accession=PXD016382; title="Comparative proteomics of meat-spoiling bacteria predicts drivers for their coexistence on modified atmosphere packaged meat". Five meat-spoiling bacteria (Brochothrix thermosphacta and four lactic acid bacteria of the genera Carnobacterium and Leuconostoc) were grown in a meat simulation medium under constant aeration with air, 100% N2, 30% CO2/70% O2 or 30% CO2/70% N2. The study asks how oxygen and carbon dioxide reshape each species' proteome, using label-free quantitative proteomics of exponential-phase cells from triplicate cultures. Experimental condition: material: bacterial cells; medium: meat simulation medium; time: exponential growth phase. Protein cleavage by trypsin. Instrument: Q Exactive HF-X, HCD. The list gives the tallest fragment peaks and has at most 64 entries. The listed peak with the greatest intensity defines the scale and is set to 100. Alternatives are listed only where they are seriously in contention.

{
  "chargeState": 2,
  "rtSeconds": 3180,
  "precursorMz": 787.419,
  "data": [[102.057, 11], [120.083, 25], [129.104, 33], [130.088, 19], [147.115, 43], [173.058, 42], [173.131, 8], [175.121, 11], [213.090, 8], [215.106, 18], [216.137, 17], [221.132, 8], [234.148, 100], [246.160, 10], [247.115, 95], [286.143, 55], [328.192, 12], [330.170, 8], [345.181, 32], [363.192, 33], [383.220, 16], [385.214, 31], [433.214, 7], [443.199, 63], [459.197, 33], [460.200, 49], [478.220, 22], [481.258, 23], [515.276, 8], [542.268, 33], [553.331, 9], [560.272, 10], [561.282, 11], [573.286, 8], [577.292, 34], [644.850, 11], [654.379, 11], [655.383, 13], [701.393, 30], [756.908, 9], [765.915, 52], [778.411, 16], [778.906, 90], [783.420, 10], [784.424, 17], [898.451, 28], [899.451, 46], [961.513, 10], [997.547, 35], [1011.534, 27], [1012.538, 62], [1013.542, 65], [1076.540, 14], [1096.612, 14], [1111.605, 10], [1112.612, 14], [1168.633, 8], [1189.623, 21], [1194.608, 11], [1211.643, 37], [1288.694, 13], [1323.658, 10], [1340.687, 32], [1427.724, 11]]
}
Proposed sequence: (+43.01)-EIVIDRLDVDESK (0.90)
Modified residues: carbamylation on the N-terminus
Intensity explained: 53%
Cleavages seen: 10 of 12
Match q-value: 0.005
Taxon: Brochothrix thermosphacta
Neutral mass: 1572.823 Da
Stretches of unproven order: R6-D8
Marked peaks:
m/z 147.115: y1
m/z 234.148: y2
m/z 363.192: y3
m/z 478.220: y4
m/z 577.292: y5
m/z 961.513: y8
m/z 481.258: y8^2
m/z 1076.540: y9
m/z 1189.623: y10
m/z 1288.694: y11
m/z 644.850: y11^2
m/z 701.393: y12^2
m/z 173.058: b1
m/z 286.143: b2
m/z 385.214: b3
m/z 997.547: b8
m/z 1096.612: b9
m/z 1211.643: b10
m/z 1340.687: b11
m/z 1427.724: b12
m/z 129.104: y1-H2O
m/z 130.088: y1-NH3
m/z 216.137: y2-H2O
m/z 345.181: y3-H2O
m/z 1194.608: b10-NH3
m/z 1323.658: b11-NH3
m/z 778.411: prec-H2O^2
m/z 778.906: prec-NH3^2
m/z 215.106: int(DV)
m/z 328.192: int(VID)
m/z 102.057: immonium E